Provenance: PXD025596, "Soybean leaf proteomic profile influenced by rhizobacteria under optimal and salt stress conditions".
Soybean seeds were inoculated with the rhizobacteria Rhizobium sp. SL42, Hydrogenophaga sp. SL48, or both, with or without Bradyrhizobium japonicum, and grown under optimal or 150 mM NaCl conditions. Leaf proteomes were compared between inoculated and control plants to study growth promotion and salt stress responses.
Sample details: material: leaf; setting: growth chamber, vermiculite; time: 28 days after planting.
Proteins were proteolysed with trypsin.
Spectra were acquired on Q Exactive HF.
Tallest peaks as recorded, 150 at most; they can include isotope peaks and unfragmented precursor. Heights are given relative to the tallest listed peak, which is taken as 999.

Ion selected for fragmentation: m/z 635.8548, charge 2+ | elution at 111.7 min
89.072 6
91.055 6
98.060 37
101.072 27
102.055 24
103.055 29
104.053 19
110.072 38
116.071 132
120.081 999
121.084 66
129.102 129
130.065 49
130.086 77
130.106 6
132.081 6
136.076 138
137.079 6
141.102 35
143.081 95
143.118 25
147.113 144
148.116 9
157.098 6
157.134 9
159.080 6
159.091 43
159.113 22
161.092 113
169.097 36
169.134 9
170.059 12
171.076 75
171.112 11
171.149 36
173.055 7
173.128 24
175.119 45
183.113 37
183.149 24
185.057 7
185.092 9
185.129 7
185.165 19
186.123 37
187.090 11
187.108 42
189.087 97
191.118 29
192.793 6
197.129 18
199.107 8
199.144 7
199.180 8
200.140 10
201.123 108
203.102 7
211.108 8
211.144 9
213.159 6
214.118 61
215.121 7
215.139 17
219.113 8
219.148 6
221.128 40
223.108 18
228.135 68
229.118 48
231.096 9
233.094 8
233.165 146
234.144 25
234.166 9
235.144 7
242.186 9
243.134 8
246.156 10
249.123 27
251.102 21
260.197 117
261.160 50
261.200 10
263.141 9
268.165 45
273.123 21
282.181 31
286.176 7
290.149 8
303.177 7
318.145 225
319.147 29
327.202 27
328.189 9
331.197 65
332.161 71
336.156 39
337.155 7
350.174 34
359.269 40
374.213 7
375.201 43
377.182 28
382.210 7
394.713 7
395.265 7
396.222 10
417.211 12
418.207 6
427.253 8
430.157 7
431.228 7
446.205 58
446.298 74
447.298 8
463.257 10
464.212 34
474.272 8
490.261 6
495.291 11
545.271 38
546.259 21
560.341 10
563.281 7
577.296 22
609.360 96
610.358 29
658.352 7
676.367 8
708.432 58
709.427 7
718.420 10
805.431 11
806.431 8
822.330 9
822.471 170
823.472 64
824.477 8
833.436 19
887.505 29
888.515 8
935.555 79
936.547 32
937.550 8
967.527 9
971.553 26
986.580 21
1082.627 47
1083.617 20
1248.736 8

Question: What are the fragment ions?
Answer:
120.08 → imm. F
318.15 → b3-H2O
822.47 → y7
233.17 → int FL-CO
147.11 → y1
136.08 → imm. Y
129.10 → y1-H2O
260.20 → y2
161.09 → a2
189.09 → b2
609.36 → y5
935.56 → y8
130.09 → y1-NH3
171.08 → b2-H2O
446.30 → y4
332.16 → int VYS-H2O
228.14 → int LN
121.08 → imm. F isotope
823.47 → y7 isotope
214.12 → int NV
708.43 → y6
261.16 → int FL
1082.63 → y9
375.20 → int FLN
187.11 → int SV
221.13 → int TF-CO
359.27 → y3
336.16 → b3
545.27 → b5-H2O
186.12 → int NV-CO
169.10 → int SV-H2O
350.17 → int VYS
464.21 → int NVYS
319.15 → b3-H2O isotope
610.36 → y5 isotope
377.18 → int NVY
327.20 → int LNV
249.12 → int TF
159.11 → int SV-CO
251.10 → int YS
546.26 → b5-NH3
185.17 → int VL-CO
223.11 → int YS-CO
200.14 → int LN-CO
261.20 → y2 isotope
463.26 → int YSVL
242.19 → y2-H2O
234.17 → int FL-CO isotope
148.12 → y1 isotope
263.14 → int VY
474.27 → int FLNV
447.30 → y4 isotope
824.48 → y7 2nd isotope
233.09 → int YS-H2O
215.12 → int NV isotope
235.14 → int VY-CO
563.28 → b5
431.23 → b4-H2O
213.16 → int VL
130.11 → y1-H2O isotope
137.08 → imm. Y isotope

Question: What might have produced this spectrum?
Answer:
1. STFLNVYSVLK, confident

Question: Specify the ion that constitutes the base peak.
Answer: The identity of the m/z 120.081 peak is imm. F: the immonium ion of phenylalanine.

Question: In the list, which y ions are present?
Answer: y1, y2, y3, y4, y5, y6, y7, y8 and y9.